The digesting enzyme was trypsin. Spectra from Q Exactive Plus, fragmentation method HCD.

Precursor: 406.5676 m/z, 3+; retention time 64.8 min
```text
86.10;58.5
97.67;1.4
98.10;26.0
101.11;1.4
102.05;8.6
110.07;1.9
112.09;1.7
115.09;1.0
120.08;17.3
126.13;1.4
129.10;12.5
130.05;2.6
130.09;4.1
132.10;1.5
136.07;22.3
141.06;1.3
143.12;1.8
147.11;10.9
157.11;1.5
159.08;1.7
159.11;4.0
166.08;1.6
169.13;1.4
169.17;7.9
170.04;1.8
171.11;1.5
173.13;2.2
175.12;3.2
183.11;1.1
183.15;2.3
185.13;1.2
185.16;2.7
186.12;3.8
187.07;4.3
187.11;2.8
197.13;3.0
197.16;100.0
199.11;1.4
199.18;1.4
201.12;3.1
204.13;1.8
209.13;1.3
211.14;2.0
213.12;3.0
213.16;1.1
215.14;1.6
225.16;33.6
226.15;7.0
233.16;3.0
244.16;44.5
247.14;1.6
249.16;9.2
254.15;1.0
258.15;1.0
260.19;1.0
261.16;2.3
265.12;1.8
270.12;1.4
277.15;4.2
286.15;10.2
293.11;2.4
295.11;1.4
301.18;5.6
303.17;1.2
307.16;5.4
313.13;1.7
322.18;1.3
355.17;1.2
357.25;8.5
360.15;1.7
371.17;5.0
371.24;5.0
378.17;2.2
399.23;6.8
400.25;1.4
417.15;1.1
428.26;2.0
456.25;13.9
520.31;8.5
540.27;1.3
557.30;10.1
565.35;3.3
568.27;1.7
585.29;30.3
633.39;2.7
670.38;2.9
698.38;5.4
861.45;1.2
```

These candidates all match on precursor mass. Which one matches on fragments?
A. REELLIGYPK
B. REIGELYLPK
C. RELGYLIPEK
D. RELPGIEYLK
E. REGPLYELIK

Option: B; peptide: REIGELYLPK.

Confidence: very strong, 99%
Assignments:
y1	147.11
y2	244.16
y3	357.25
y4	520.31
y5	633.39
b2	286.15
b3	399.23
b4	456.25
b5	585.29
b6	698.38
b7	861.45
y1-H2O	129.10
y1-NH3	130.09
y2-H2O	226.15
b5-NH3	568.27
a3	371.24
a4	428.26
a5	557.30
a6	670.38
imm(L/I)	86.10
imm(K)	101.11
imm(E)	102.05
imm(R-NH3)	112.09
imm(Y)	136.07